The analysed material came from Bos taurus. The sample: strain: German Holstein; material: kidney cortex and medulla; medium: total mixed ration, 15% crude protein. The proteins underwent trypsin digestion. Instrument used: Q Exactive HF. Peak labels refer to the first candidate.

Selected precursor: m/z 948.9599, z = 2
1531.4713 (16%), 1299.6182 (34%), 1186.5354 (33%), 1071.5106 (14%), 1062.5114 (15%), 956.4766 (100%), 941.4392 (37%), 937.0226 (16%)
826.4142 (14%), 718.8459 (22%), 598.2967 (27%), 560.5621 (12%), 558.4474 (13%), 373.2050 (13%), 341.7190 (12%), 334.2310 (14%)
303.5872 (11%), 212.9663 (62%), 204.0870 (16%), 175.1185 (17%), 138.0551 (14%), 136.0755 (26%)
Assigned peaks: 175.1185 [y1] | 956.4766 [y8] | 1071.5106 [y9] | 1186.5354 [y10] | 1299.6182 [y11] | 718.8459 [y12²⁺] | 598.2967 [b5] | 826.4142 [b7] | 941.4392 [b8] | 136.0755 [immonium Y]
Peptide: (fo)-IVYGHLDDPANQEIER
Assignment confidence: outside chance, 35%
Alternative assignments: something unlisted, favoured, 65%
Measured neutral mass: 1895.905 Da